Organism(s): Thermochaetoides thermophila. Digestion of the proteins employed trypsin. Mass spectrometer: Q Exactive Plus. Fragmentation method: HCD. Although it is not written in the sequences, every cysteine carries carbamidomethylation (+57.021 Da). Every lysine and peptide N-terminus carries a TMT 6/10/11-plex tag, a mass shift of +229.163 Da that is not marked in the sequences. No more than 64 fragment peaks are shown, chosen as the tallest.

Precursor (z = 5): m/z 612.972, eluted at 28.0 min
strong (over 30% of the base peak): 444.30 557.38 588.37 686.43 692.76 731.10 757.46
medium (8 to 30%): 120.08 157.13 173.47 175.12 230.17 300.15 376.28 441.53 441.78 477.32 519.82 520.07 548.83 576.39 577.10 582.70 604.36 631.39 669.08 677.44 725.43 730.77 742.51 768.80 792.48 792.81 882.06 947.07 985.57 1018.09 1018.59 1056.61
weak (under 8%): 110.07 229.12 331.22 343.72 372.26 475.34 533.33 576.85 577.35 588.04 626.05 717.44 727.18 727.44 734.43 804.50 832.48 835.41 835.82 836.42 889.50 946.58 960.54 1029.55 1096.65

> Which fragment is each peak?
175.12 (y1 +R) | 742.51 (y4 +KPL) | 882.06 (y11^2+) | 588.37 (y11^3+) | 946.58 (y12^2+ +E) | 631.39 (y12^3+) | 669.08 (y13^3+ +I) | 692.76 (y14^3+ +A) | 731.10 (y15^3+ +D) | 768.80 (y16^3+ +I) | 792.48 (y17^3+ +A) | 331.22 (b1 +T) | 444.30 (b2 +L) | 557.38 (b3 +L) | 686.43 (b4 +E) | 757.46 (b5 +A) | 985.57 (b7 +ID) | 1056.61 (b8 +A) | 229.12 (internal ID) | 300.15 (internal AID) | 230.17 (tag ion) | 792.81 (y17^3+ M+1) | 947.07 (y12^2+ M+1)

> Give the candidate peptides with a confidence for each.
TLLEAIDAIEPPKRPTDKPLR (prob. 99%)

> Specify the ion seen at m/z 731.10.
m/z 731.10, ion y15^3+, the last 15 residues (DAIEPPKRPTDKPLR), charge 3+.

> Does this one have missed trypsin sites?
1 in total, after K13.

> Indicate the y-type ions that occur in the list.
y1, y4, y11, y12, y13, y14, y15, y16 and y17.